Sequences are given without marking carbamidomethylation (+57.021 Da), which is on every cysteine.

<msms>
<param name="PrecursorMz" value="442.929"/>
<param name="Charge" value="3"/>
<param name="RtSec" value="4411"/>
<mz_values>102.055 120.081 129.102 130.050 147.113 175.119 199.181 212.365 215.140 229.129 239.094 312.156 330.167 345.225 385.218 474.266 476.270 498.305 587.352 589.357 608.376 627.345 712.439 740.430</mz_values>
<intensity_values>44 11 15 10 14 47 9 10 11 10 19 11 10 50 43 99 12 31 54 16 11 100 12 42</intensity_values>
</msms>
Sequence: RLDLELLEVAR
Chance of being right: 99%
Share of listed intensity explained: 77%
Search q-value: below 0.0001
Precursor neutral mass: 1325.765 Da
Fragment matches:
b5	627.345
y4	474.266
y5	587.352
y3	345.225
y1	175.119
imm E	102.055
b3	385.218
b6	740.430
b4	498.305
a6	712.439
y2-NH3	229.129

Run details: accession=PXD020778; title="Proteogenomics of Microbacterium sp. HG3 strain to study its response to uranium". The specimen is from Microbacterium sp. Proteins were separated by SDS-PAGE, gel bands were excised and digested with trypsin, and peptides were analysed by nanoLC-MS/MS with a 180-min gradient on a Q Exactive HF. Protease used: trypsin. Instrument used: Q Exactive HF.